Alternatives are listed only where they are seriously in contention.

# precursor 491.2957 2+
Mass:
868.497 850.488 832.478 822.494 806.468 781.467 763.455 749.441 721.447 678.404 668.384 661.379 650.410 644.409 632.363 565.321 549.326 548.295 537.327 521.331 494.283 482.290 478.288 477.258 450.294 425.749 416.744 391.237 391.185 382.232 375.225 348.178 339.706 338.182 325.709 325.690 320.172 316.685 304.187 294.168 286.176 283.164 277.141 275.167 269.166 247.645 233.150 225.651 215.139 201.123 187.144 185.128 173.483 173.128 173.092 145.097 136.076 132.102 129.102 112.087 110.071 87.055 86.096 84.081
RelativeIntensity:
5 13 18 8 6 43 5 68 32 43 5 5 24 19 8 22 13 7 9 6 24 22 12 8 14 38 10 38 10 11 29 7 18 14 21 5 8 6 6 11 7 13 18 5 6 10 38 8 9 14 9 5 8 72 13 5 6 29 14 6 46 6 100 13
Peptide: SLHRALATL, probability 99%
Chemical formula: C43H76N14O12
Theoretical neutral mass: 980.5767 Da
Intensity explained: 82%
Bond coverage: 7 of 8
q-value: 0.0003
Source protein: WD40 repeat-containing protein SMU1 (SMU1, Q2TAY7)
Location: 22-30
Protein's organism: Homo sapiens
Neutral mass: 980.577 Da
Stretches of unproven order: S1-L2
Explained peaks: [(132.102, "y1+"), (233.150, "y2+"), (304.187, "y3+"), (644.409, "y6+"), (781.467, "y7+"), (391.237, "y7++"), (201.123, "b2+"), (338.182, "b3+"), (494.283, "b4+"), (247.645, "b4++"), (565.321, "b5+"), (283.164, "b5++"), (678.404, "b6+"), (339.706, "b6++"), (749.441, "b7+"), (375.225, "b7++"), (850.488, "b8+"), (425.749, "b8++"), (215.139, "y2-H2O+"), (286.176, "y3-H2O+"), (763.455, "y7-H2O+"), (382.232, "y7-H2O++"), (320.172, "b3-H2O+"), (477.258, "b4-NH3+"), (548.295, "b5-NH3+"), (661.379, "b6-NH3+"), (832.478, "b8-H2O+"), (416.744, "b8-H2O++"), (173.128, "a2+"), (537.327, "a5+"), (650.410, "a6+"), (721.447, "a7+"), (822.494, "a8+"), (482.290, "parent-H2O++"), (145.097, "int(AT-CO)"), (173.092, "int(AT)"), (185.128, "int(AL)"), (294.168, "int(HR)"), (478.288, "int(LHRA)"), (86.096, "immonium L/I"), (110.071, "immonium H"), (112.087, "immonium R-NH3")]

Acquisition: Source organism: Homo sapiens. Conditions of this sample: run type: fraction series; strain: SK-N-MC expressing HLA-A*02:01; material: cells; health: Ewing sarcoma; treatment: interferon gamma; dose: 100 IU/mL; time: 24 h; extract: HLA class I peptides (bb7.2 immunoprecipitation); fraction: 9. Note that the peptides were measured with no protease digestion. Acquisition: HCD on Orbitrap Fusion.